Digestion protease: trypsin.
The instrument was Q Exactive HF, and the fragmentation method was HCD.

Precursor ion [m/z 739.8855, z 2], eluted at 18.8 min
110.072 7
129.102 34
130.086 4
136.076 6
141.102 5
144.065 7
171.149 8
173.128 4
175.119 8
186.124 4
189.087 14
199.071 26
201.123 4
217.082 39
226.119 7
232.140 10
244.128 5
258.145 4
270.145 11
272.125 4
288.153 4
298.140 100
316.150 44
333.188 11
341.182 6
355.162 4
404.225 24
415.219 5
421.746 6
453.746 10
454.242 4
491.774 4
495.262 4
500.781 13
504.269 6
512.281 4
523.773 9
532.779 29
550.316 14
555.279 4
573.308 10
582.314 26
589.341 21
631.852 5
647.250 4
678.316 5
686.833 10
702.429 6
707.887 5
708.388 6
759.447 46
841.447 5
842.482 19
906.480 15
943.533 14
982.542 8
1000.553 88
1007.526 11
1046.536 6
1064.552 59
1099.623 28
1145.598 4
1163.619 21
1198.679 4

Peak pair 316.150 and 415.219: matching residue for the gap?
Gap: 99.069 | Match: valine (V) | Residue mass: 99.068

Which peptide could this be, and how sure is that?
  DTVVGTM[Oxidation]GLK[Carbamidomethyl]ATGR (confidence 90%)

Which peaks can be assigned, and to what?
| m/z | ion |
|---|---|
| 173.128 | internal-TV-CO |
| 175.119 | y1 |
| 189.087 | a2 |
| 199.071 | b2-H2O |
| 201.123 | internal-TV |
| 217.082 | b2 |
| 232.140 | y2 |
| 258.145 | internal-VGT |
| 288.153 | a3 |
| 298.140 | b3-H2O |
| 316.150 | b3 |
| 333.188 | y3 |
| 404.225 | y4 |
| 415.219 | b4 |
| 421.746 | y8-CH4SO++ |
| 453.746 | y8++ |
| 495.262 | y9-H2O++ |
| 500.781 | y10-CH4SO++ |
| 504.269 | y9++ |
| 523.773 | y10-H2O++ |
| 532.779 | y10++ |
| 550.316 | y11-CH4SO++ |
| 555.279 | b6-H2O |
| 573.308 | y11-H2O++ |
| 582.314 | y11++ |
| 589.341 | y5 |
| 631.852 | y12++ |
| 702.429 | y6 |
| 707.887 | precursor-CH4SO++ |
| 708.388 | precursor-CH4SO++ M+1 |
| 759.447 | y7 |
| 842.482 | y8-CH4SO |
| 906.480 | y8 |
| 943.533 | y9-CH4SO |
| 1000.553 | y10-CH4SO |
| 1007.526 | y9 |
| 1046.536 | y10-H2O |
| 1064.552 | y10 |
| 1099.623 | y11-CH4SO |
| 1163.619 | y11 |

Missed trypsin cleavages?
None.

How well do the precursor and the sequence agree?
With a calculated m/z of 739.8852, the error comes to +0.4 ppm.

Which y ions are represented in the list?
y1, y2, y3, y4, y5, y6, y7, y8, y9, y10, y11 and y12.

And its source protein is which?
NAD-dependent protein deacylase sirtuin-6 (SIRT6, Q8N6T7), residues 151 to 164.